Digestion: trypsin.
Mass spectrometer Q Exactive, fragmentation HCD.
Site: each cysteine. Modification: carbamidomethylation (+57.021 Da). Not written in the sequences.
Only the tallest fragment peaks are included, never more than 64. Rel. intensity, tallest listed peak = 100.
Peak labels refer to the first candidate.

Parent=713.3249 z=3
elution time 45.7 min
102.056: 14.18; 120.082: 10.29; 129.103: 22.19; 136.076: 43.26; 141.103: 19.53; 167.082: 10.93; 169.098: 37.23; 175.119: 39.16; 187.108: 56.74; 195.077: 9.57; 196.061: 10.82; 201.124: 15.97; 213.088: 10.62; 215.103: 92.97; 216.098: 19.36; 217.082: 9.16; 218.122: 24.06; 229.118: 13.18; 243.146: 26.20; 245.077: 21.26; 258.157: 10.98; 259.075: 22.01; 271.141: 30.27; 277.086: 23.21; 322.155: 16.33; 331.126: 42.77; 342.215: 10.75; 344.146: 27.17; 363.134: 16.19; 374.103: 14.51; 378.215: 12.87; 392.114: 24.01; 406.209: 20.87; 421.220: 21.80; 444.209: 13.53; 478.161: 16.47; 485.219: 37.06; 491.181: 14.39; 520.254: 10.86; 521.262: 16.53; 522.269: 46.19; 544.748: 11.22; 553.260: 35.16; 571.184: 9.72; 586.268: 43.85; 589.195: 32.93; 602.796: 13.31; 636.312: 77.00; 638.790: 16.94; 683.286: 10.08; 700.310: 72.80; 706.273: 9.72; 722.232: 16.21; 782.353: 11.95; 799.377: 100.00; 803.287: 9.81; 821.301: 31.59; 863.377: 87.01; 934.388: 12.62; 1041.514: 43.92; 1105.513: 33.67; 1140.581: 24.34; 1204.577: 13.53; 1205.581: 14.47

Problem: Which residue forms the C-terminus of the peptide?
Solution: Residue: arginine (R).

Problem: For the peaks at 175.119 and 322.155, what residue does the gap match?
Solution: The residue mass of methionine (M) with oxidation is 147.035, which matches the gap of 147.036.

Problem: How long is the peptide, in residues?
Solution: It has 16 residues.

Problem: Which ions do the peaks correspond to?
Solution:
175.12,y1+
322.16,y2+
485.22,y3+
586.27,y4+
700.31,y5+
863.38,y6+
1105.51,y7+
553.26,y7++
1204.58,y8+
602.80,y8++
215.10,b2+
344.15,b3+
491.18,b4+
706.27,b6+
821.30,b7+
934.39,b8+
258.16,y2-CH4SO+
421.22,y3-CH4SO+
522.27,y4-CH4SO+
636.31,y5-CH4SO+
683.29,y5-NH3+
799.38,y6-CH4SO+
1041.51,y7-CH4SO+
521.26,y7-CH4SO++
544.75,y7-NH3++
1140.58,y8-CH4SO+
803.29,b7-H2O+
187.11,a2+
201.12,DI-CO internal
216.10,SQ internal
217.08,DE-CO internal
229.12,DI internal
245.08,DE internal
259.08,EM(ox)-H2O internal
277.09,EM(ox) internal
331.13,SQD internal
342.22,VK(gg) internal
363.13,M(ox)SQ internal
374.10,DEM(ox)-H2O internal
378.22,K(gg)Y-CO internal
392.11,DEM(ox) internal
406.21,K(gg)Y internal
444.21,SQDI internal
478.16,M(ox)SQD internal
520.25,K(gg)YN internal
102.06,Imm-E
136.08,Imm-Y
1205.58,y8+ isotope

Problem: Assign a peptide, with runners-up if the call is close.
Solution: VDEM(ox)SQDIVK(gg)YNTYM(ox)R
Match confidence: confident